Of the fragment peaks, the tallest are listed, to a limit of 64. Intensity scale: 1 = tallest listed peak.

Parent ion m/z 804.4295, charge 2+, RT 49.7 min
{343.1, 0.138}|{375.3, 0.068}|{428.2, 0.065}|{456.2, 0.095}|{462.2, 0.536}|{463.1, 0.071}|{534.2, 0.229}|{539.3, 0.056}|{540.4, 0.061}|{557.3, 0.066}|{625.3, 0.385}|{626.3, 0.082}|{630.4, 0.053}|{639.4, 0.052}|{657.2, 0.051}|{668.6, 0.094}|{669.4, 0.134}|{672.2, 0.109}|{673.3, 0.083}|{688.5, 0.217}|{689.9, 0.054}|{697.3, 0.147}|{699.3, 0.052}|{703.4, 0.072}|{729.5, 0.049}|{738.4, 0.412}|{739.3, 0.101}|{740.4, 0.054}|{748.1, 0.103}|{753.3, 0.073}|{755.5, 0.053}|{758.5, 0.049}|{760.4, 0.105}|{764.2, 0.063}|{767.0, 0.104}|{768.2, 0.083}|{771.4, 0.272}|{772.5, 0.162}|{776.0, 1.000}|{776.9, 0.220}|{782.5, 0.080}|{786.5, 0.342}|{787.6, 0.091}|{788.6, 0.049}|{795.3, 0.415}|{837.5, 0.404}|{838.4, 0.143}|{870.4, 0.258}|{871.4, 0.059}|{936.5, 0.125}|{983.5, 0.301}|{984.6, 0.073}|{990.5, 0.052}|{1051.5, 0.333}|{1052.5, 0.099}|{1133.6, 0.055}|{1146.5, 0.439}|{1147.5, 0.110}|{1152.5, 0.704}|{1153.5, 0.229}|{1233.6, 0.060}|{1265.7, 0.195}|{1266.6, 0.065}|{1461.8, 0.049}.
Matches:
  VDQITDVVLYSLDK	firm, 99%
Modifications: none
Monoisotopic mass: 1606.8454 Da
Mass error: -0.6 ppm
Explained intensity: 67%
Bond coverage: 11 of 13
Peptide ends: one end was not made by the enzyme
Order not fixed by the main ion series: V1-D2, L12-D13
Peak identities:
1152.5  y10
462.2  y4
1146.5  b10
795.3  prec-H2O++
738.4  y6
837.5  y7
625.3  y5
1051.5  y9
983.5  b9
771.4  b7
870.4  b8
1153.5  y10 M+1
688.5  y12-H2O++
1265.7  y11
772.5  b7 M+1
697.3  y12++
838.4  y7 M+1
343.1  b3
936.5  y8
1147.5  b10 M+1
672.2  b6
739.3  y6 M+1
1052.5  y9 M+1
456.2  b4
626.3  y5 M+1
753.3  b7-H2O
984.6  b9 M+1
463.1  y4 M+1
375.3  y3
557.3  b5
428.2  a4
1266.6  y11 M+1
1233.6  b11
871.4  b8 M+1
539.3  b5-H2O
1461.8  b13

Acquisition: Recorded for this sample: run type: standard; material: synthetic tryptic peptide pool. The instrument was Orbitrap Fusion ETD, and the fragmentation method was CID. Fragment masses are of low resolution, good to about 0.5 m/z. No biological sample was used; the peptides were synthesised.